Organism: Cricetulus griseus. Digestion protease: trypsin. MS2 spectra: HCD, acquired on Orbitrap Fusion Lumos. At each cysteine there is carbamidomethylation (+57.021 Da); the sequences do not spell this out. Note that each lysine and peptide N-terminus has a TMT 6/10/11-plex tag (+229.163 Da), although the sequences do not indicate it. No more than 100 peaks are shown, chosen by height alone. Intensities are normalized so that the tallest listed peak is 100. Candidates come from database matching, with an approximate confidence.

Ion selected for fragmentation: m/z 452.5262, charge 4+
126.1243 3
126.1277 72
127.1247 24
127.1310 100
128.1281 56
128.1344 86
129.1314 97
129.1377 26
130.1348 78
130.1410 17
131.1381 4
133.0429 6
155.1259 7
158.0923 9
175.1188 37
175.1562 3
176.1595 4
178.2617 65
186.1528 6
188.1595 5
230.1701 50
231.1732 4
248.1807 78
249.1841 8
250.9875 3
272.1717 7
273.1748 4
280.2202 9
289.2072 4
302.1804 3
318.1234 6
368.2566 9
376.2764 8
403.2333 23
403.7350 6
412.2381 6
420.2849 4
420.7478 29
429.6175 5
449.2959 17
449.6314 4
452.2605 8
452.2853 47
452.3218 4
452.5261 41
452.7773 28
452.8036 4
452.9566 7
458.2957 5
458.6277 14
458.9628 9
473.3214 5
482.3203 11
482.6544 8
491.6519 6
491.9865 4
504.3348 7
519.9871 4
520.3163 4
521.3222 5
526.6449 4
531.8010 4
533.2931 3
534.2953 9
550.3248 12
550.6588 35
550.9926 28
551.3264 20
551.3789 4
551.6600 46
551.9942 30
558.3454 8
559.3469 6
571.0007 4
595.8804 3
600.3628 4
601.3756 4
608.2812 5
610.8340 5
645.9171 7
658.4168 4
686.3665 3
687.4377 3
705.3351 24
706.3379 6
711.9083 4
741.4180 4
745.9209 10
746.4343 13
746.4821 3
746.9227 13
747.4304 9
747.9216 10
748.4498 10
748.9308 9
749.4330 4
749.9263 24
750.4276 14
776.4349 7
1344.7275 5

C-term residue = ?
That is arginine (R).

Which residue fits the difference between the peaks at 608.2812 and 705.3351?
Between the peaks lies a gap of 97.0539, matching proline (P), for which the residue mass is 97.0528.

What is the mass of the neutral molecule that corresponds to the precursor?
Neutral mass: 1806.076 Da; formula: (m/z − 1.00728) × 4.

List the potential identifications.
KGTKPSSVCR
How sure: very high, 99%

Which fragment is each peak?
175.12 = y1; 608.28 = y5; 705.34 = y6; 531.80 = y7²⁺; 610.83 = y9²⁺; 368.26 = b4³⁺; 429.62 = b6³⁺; 687.44 = b7²⁺; 458.63 = b7³⁺; 491.65 = b8³⁺; 158.09 = y1-NH3; 318.12 = y2-NH3; 452.53 = prec⁴⁺; 133.04 = immonium C(cam); 230.17 = whole tag; 126.12 = reporter; 126.13 = reporter; 127.12 = reporter; 127.13 = reporter; 128.13 = reporter; 128.13 = reporter; 129.13 = reporter; 129.14 = reporter; 130.13 = reporter; 130.14 = reporter; 131.14 = reporter; 231.17 = whole tag isotope; 452.78 = prec⁴⁺ isotope; 458.96 = b7³⁺ isotope; 491.99 = b8³⁺ isotope; 706.34 = y6 isotope

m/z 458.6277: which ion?
That's b7³⁺ at m/z 458.6277, in other words the first 7 residues (KGTKPSS), charge 3+.

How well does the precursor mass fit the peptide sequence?
Expected m/z 452.5261; deviation +0.1 ppm.

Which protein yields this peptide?
Structural maintenance of chromosomes protein (Smc4, A0A8C2MZE3), residues 4 to 13.